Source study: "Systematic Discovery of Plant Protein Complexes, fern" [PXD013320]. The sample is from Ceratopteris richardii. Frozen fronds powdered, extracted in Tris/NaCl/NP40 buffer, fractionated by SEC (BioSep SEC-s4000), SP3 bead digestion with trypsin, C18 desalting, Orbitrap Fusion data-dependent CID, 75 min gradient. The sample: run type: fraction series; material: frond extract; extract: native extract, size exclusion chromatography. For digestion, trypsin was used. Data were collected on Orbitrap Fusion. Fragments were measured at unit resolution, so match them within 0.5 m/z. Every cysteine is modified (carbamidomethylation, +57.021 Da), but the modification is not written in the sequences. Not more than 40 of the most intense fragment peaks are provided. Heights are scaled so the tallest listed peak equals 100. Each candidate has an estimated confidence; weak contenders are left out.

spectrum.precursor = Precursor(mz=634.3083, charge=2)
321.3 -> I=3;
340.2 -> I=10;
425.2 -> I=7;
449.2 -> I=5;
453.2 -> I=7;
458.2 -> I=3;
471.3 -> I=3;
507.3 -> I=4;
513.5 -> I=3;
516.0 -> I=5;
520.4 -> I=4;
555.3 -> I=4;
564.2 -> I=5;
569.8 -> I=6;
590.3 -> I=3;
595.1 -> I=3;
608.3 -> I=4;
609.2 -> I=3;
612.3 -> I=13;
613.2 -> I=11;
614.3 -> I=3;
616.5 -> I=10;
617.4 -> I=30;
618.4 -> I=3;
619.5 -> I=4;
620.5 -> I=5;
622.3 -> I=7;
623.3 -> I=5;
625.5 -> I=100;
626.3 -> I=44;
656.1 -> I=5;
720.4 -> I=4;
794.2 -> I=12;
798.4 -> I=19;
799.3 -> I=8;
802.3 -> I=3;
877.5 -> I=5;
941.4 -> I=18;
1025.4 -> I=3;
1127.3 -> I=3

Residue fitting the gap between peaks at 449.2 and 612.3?
The residue matching the gap of 163.1 is tyrosine (Y), residue mass 163.1.

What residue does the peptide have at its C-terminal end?
Lysine (K)

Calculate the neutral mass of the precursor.
Neutral mass = 2 × (m/z − 1.00728) = 1266.602 Da.

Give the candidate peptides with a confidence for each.
QNNLWYQSSK - almost certain

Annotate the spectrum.
321.3 is y3+ | 340.2 is b3-NH3+ | 449.2 is y4+ | 453.2 is b4-NH3+ | 513.5 is y8++ | 612.3 is y5+ | 625.5 is precursor-H2O++ | 656.1 is b5+ | 798.4 is y6+ | 799.3 is y6+ iso1 | 802.3 is b6-NH3+ | 1025.4 is y8+

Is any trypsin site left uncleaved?
None.

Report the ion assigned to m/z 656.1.
It is b5+ at m/z 656.1: the first 5 residues (QNNLW), charge 1+.